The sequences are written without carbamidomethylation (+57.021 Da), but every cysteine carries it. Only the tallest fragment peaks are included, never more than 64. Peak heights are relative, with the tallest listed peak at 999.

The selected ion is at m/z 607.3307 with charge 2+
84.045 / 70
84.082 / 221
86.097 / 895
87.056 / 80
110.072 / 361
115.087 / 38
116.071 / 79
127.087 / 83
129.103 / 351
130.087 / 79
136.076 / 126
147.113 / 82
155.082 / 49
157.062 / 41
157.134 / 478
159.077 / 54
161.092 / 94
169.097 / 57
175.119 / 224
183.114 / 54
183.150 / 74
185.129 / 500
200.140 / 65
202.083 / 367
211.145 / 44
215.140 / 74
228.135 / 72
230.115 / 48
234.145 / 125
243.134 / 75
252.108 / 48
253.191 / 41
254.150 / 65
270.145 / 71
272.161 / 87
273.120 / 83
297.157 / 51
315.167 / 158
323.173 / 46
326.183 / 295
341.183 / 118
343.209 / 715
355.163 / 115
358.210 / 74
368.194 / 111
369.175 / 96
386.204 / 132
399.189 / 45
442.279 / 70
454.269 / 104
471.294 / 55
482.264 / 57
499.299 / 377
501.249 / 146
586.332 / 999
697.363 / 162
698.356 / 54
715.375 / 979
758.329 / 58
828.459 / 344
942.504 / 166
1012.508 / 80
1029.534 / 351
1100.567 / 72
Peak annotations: y1 +R = 175.119; y3 +PA = 343.209; y4 +V = 442.279; y5 +G = 499.299; y6 +S = 586.332; y8 +LE = 828.459; y9 +N = 942.504; y10 +S = 1029.534; y11 +A = 1100.567; b2 +LA = 185.129; b3 +S = 272.161; b4 +N = 386.204; y3-NH3 = 326.183; y10-NH3 = 1012.508; b3-H2O = 254.150; b4-H2O = 368.194; b4-NH3 = 369.175; b5-NH3 = 482.264; a2 = 157.134; a4 = 358.210; internal AS = 159.077; internal PA = 169.097; internal NL-CO = 200.140; internal SN = 202.083; internal LE-CO = 215.140; internal NL = 228.135; internal LE = 243.134; internal ASN = 273.120; internal SNL-H2O = 297.157; internal SNL = 315.167; internal SGVP = 341.183; immonium E-H2O = 84.045; immonium L/I = 86.097; immonium N = 87.056
First choice: LASNLESGVPAR (firm)
Modifications: none
Molecular formula: C51H88N16O18
Calculated mass: 1212.6463 Da
Explained intensity: 66%
Bond coverage: 9 of 11
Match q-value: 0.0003
Observed mass: 1212.647 Da
Termini: one end was not made by the enzyme

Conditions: The proteins underwent trypsin digestion. Spectra were acquired by HCD fragmentation; the instrument was Q Exactive HF.